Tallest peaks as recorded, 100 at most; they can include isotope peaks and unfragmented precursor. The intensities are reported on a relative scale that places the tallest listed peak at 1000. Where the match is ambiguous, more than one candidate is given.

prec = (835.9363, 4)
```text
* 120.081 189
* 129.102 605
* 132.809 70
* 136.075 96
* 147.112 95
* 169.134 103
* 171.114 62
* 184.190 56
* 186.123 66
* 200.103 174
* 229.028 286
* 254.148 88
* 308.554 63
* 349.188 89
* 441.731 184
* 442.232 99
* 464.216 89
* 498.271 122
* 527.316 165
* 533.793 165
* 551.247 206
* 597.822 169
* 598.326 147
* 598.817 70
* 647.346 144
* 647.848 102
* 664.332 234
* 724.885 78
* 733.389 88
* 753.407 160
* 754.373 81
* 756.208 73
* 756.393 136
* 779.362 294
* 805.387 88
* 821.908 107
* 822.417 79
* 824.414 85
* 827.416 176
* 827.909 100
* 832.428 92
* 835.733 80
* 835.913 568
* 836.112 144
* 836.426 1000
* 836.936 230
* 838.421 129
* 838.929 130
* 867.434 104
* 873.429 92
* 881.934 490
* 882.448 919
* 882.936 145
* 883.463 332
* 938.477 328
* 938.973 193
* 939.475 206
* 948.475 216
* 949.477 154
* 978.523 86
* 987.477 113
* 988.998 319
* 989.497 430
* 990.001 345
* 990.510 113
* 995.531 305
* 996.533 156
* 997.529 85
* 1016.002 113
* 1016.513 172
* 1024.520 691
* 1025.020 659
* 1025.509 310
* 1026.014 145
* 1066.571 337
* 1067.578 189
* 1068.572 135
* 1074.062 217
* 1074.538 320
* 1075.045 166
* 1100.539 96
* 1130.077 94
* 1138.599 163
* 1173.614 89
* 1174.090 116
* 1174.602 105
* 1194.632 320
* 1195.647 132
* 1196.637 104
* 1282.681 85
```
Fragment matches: 147.112 (y1+); 349.188 (y3+); 464.216 (y4+); 551.247 (y5+); 664.332 (y6+); 948.475 (y9+); 838.421 (y16++); 881.934 (y17++); 938.477 (y18++); 988.998 (y19++); 1024.520 (y20++); 1074.062 (y21++); 1173.614 (y23++); 527.316 (b5+); 753.407 (b7+); 882.448 (b8+); 441.731 (b8++); 995.531 (b9+); 498.271 (b9++); 1066.571 (b10+); 533.793 (b10++); 1194.632 (b11+); 597.822 (b11++); 647.346 (b12++); 733.389 (b14++); 1282.681 (b25++); 129.102 (y1-H2O+); 873.429 (y17-NH3++); 1016.002 (y20-NH3++); 978.523 (b9-NH3+); 724.885 (b14-NH3++); 171.114 (VA internal); 200.103 (AQ internal); 442.232 (b8++ isotope); 598.326 (b11++ isotope); 647.848 (b12++ isotope); 838.929 (y16++ isotope); 938.973 (y18++ isotope); 939.475 (y18++ 2nd isotope); 949.477 (y9+ isotope); 989.497 (y19++ isotope); 990.001 (y19++ 2nd isotope); 990.510 (y19++ 3rd isotope); 996.533 (b9+ isotope); 997.529 (b9+ 2nd isotope); 1025.020 (y20++ isotope); 1067.578 (b10+ isotope)
Top hit: KPVTTPEEIAQVATISANGDKEIGNIISDAMK
Confidence: 99%
Elemental formula: C143H242N38O51S; Mass error: -2.1 ppm; Backbone bonds with an ion: 18 of 31; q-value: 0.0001; Species: Homo sapiens; Neutral mass: 3339.716 Da

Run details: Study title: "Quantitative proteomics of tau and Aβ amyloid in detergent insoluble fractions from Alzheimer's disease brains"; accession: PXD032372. The sample derives from Homo sapiens. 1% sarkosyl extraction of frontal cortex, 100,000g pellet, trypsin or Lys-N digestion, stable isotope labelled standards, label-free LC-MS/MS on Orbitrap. Conditions of this sample: material: frontal cortex; clinical group: Alzheimer's disease. Cleavage enzyme: Lys-N. The mass spectrometer used was Orbitrap Eclipse, with HCD as the fragmentation method.